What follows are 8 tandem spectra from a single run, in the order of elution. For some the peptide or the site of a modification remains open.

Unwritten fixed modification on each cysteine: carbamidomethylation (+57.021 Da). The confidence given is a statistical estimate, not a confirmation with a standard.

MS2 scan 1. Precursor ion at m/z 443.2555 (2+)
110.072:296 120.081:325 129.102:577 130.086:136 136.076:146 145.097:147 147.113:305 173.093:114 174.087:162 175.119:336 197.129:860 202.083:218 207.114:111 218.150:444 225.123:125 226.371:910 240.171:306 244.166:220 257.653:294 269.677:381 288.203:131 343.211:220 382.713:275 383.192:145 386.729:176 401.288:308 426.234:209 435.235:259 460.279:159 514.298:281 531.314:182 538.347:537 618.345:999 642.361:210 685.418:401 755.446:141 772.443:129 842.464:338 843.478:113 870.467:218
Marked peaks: 129.102 y1-H2O, 130.086 y1-NH3, 147.113 y1, 218.150 y2, 240.171 a3, 426.234 b5, 460.279 y4, 531.314 y5, 618.345 y6
Candidate sequences:
  AT[Dehydrated]ISALEAK, possible, 45%
  ATIS[Dehydrated]ALEAK, unlikely, 5%
  none of these, possible, 50%
Same sequence; the site is what is uncertain.
Observed mass: 884.496 Da

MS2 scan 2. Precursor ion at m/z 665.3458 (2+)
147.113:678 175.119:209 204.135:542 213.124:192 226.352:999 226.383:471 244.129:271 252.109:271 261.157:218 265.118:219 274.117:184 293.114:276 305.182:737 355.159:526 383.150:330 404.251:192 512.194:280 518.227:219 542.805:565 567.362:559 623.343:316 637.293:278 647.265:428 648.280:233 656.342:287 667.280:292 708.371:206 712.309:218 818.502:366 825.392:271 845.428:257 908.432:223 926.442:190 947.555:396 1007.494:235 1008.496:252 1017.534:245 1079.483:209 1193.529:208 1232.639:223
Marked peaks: 147.113 y1, 204.135 y2, 305.182 y3, 383.150 b4, 404.251 y4, 512.194 b5, 542.805 y10(2+), 656.342 p-H2O(2+), 712.309 b7, 818.502 y8, 825.392 b8, 908.432 b9-H2O, 926.442 b9, 1007.494 b10-H2O, 1008.496 b10-H2O iso1
Candidate sequences:
  GGMHETVLTVTGK, confident, 99%
Monoisotopic mass: 1328.6758 Da | Intensity explained: 40% | Observed mass: 1328.677 Da | Order taken from the database: G1-M3, T6-V7

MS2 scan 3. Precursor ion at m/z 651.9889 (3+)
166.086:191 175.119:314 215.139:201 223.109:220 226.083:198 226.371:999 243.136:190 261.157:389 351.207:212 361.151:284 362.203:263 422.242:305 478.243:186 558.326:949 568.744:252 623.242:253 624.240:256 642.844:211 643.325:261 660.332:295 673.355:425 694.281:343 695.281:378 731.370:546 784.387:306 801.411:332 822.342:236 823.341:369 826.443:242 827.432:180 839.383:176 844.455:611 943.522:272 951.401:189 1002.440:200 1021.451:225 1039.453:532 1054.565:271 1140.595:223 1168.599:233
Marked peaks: 215.139 a2, 243.136 b2, 362.203 y3, 558.326 y5, 673.355 y6, 784.387 y7-NH3, 801.411 y7, 1021.451 b10-H2O, 1039.453 b10
Candidate sequences:
  LEPHASMESGLQDPVNTK via the M+1 peak, probable, 90%
Monoisotopic mass: 1951.9309 Da | Intensity explained: 27% | Observed mass: 1952.945 Da (M+1 peak) | Order taken from the database: L1-E2, P3-G10, P14-V15, N16-K18

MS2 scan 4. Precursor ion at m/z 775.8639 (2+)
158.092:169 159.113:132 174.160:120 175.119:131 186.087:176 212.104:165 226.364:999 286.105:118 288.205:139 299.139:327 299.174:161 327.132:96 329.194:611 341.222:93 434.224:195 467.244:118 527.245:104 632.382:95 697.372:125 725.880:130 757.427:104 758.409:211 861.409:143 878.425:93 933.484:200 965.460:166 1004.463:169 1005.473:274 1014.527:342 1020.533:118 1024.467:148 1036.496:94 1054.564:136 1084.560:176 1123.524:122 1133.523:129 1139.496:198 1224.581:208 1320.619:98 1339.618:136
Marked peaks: 158.092 y1-NH3, 175.119 y1, 212.104 b2, 299.139 b3, 329.194 y3, 527.245 b5, 861.409 y8, 1024.467 y9, 1139.496 y10, 1339.618 y12
Candidate sequences:
  PNSLDYTQTSDPGR, probable, 90%
Monoisotopic mass: 1549.7009 Da | Intensity explained: 29% | Observed mass: 1549.713 Da | Order taken from the database: P1-N2, T7-D11, P12-G13

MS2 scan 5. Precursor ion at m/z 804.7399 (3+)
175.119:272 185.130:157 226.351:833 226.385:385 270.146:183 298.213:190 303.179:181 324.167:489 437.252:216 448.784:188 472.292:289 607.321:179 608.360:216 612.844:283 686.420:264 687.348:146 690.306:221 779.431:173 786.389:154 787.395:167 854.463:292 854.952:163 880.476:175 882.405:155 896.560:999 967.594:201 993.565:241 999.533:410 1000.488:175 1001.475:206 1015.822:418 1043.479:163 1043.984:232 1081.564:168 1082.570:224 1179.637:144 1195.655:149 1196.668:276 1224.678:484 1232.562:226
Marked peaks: 175.119 y1, 324.167 b3, 437.252 b4, 448.784 y8(2+), 472.292 y4, 607.321 b6-H3PO4, 612.844 y11(2+), 686.420 y6, 854.463 y15(2+), 896.560 y8, 967.594 y9, 1224.678 y11
Candidate sequences:
  SVHIST[Phospho]PEKEPCAPLTIPSIR, possible, 55%
  SVHIS[Phospho]TPEKEPCAPLTIPSIR, unlikely, 35%
Same sequence; the site is what is uncertain.
Observed mass: 2411.198 Da

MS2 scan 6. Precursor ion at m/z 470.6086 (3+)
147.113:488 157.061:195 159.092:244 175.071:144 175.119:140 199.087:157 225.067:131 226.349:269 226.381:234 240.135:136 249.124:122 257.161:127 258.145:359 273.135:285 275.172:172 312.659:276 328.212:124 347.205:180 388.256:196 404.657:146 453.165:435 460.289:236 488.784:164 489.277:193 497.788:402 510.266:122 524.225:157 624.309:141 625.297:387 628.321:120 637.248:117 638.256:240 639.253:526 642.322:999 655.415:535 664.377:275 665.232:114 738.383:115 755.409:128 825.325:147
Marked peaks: no ion series assigned
Candidate sequences: not identified
Observed mass: 1408.804 Da

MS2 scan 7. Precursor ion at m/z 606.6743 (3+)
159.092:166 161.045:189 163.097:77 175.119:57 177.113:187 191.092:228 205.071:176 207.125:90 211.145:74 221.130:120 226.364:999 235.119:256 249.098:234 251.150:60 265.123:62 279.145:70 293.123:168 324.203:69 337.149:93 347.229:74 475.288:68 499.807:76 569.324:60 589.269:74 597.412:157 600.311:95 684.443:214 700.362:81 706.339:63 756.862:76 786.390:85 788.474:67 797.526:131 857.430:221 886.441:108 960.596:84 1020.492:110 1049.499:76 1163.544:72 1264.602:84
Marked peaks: 159.092 imm(W), 175.119 y1, 597.412 y5, 600.311 b6, 684.443 y6, 786.390 b7, 797.526 y7, 857.430 b8, 960.596 y8, 1020.492 b9
Candidate sequences:
  RVESGAWAYLSPLVLR via the M+1 peak, probable, 90%
Monoisotopic mass: 1815.9996 Da | Intensity explained: 24% | Observed mass: 1817.001 Da (M+1 peak) | Order taken from the database: R1-A6, P12-L15

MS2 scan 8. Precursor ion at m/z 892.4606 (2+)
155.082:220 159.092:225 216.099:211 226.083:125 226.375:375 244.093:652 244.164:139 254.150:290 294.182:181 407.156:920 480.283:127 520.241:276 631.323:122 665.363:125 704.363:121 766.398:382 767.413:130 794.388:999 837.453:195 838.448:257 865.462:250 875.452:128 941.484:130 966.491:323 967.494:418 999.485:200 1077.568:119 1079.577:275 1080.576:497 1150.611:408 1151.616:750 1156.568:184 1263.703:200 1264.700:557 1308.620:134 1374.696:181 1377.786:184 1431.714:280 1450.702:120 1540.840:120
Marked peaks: 216.099 a2, 226.083 b2-H2O, 244.093 b2, 294.182 y2, 407.156 b3, 480.283 y4, 520.241 b4, 665.363 y6, 704.363 b6, 837.453 y8, 966.491 y9, 967.494 y9 iso1, 1079.577 y10, 1080.576 y10 iso1, 1150.611 y11, 1151.616 y11 iso1, 1263.703 y12, 1264.700 y12 iso1
Candidate sequences:
  NEYLLALEATNASVFK via the M+1 peak, unlikely, 25%
  none of these, likely, 75%
Observed mass: 1782.907 Da (M+1 peak)

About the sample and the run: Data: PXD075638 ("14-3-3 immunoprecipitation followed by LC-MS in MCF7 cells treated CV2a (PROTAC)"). The material is from Homo sapiens. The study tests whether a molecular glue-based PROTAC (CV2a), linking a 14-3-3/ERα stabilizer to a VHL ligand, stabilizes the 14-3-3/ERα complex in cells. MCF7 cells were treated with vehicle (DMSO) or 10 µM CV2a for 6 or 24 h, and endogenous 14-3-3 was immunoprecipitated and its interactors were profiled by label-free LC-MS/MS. Recorded for this sample: strain: MCF7; material: cells; extract: pan-14-3-3 immunoprecipitation. The protease used was trypsin. These are HCD spectra acquired on Orbitrap Exploris 480.